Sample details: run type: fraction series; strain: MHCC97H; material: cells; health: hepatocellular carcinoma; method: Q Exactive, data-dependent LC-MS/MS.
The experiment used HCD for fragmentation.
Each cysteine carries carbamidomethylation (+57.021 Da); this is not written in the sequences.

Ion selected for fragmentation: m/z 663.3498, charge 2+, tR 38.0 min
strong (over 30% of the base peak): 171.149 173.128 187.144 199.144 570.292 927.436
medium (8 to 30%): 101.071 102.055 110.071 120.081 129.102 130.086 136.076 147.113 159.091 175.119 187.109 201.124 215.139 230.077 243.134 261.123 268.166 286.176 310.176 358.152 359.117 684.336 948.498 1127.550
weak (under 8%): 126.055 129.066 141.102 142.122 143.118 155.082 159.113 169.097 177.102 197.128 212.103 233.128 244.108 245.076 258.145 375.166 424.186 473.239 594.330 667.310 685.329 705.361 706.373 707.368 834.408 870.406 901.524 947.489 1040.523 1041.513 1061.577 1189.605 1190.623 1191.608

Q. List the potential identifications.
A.
  VVSIGWNPYYK (99%)

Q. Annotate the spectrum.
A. 147.11 -> y1 | 310.18 -> y2 | 473.24 -> y3 | 570.29 -> y4 | 684.34 -> y5 | 927.44 -> y7 | 1040.52 -> y8 | 1127.55 -> y9 | 199.14 -> b2 | 286.18 -> b3 | 129.10 -> y1-H2O | 130.09 -> y1-NH3 | 667.31 -> y5-NH3 | 268.17 -> b3-H2O | 171.15 -> a2 | 159.11 -> VS-CO internal | 169.10 -> VS-H2O internal | 173.13 -> SI-CO internal | 187.11 -> VS internal | 201.12 -> SI internal | 212.10 -> NP internal | 233.13 -> PY-CO internal | 244.11 -> GW internal | 258.15 -> SIG internal | 261.12 -> PY internal | 358.15 -> GWN internal | 375.17 -> NPY internal | 424.19 -> PYY internal | 136.08 -> immonium Y | 159.09 -> immonium W